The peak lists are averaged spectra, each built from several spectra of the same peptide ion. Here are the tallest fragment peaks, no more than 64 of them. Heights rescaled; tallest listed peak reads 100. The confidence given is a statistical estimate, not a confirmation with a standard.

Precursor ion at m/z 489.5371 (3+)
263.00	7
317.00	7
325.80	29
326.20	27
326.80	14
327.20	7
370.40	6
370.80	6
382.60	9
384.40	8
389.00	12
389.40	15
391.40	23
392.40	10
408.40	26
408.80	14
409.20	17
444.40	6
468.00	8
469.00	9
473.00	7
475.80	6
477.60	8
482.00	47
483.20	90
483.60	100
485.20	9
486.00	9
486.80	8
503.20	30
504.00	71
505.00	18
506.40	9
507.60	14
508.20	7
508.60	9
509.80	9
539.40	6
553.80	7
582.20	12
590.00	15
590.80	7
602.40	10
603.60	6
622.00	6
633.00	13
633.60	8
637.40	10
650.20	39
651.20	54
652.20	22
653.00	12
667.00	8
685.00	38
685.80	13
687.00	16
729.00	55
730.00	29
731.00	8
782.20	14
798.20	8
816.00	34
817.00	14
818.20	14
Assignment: MMSM[Oxidation]GMMFDTIR - moderate or M[Oxidation]MSMGMMFDTIR - very weak or MMSMGM[Oxidation]MFDTIR - very weak or MM[Oxidation]SMGMMFDTIR - very weak
Too few site-determining ions to place the modification firmly.
Peaks accounted for (top candidate):
mz,ion
389.00,y3
504.00,y4
651.20,y5
326.20,y5^2+
782.20,y6
391.40,y6^2+
263.00,b2
553.80,b5
685.00,b6
816.00,b7
408.40,b7^2+
482.00,b8^2+
539.40,b9^2+
590.00,b10^2+
667.00,b6-H2O
473.00,b8-H2O^2+
483.60,p-H2O^3+
505.00,y4 iso1
652.20,y5 iso1
817.00,b7 iso1

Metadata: The sample analysed here came from Danio rerio. Fragmentation was done with CID. Fragment tolerance: 0.5 m/z.